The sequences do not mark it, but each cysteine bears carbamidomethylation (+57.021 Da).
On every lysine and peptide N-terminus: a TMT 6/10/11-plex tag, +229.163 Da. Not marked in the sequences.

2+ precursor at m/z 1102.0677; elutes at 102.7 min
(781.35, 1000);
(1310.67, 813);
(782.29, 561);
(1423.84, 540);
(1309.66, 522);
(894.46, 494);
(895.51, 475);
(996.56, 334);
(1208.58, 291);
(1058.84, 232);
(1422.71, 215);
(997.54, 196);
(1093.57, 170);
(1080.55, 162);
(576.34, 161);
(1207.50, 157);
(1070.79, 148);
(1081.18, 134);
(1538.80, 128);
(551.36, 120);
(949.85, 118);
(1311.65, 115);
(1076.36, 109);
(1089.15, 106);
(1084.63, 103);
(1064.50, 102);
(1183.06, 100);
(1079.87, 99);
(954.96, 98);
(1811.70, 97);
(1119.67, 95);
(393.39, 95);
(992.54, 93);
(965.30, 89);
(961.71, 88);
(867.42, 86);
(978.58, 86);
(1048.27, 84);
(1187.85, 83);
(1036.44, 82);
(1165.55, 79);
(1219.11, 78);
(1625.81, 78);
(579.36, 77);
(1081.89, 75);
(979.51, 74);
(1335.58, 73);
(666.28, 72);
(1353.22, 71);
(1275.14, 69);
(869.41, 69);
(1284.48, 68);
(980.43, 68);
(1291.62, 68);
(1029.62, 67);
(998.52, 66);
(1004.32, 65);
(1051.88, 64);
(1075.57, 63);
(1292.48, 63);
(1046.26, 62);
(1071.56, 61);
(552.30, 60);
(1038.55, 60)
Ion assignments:
mz,ion
576.34,y3
996.56,y6
1309.66,y9
1422.71,y10
393.39,b1
579.36,b2
666.28,b3
781.35,b4
894.46,b5
1207.50,b8
1335.58,b9
978.58,y6-H2O
1291.62,y9-H2O
1075.57,b7-NH3
551.36,a2
1064.50,a7
782.29,b4 M+1
997.54,y6 M+1
1292.48,y9-H2O M+1
Shortlist:
1. YWSDIPTDQYESLK, high
Elemental formula: C96[13C]8H153N19[15N]2O31 | Precursor mass error: -1.9 ppm | Share of listed intensity explained: 43% | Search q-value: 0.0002 | Source protein: Importin-13 (IPO13, O94829) | Location: 89-102 | Species: Homo sapiens | Observed mass: 2202.121 Da | Order taken from the database: P6-D8, Y10-E11, S12-K14

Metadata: Species of origin: Homo sapiens. Digested with trypsin. Mass spectrometer Orbitrap Fusion Lumos, fragmentation CID. Low-resolution MS/MS; allow 0.5 m/z on fragment masses.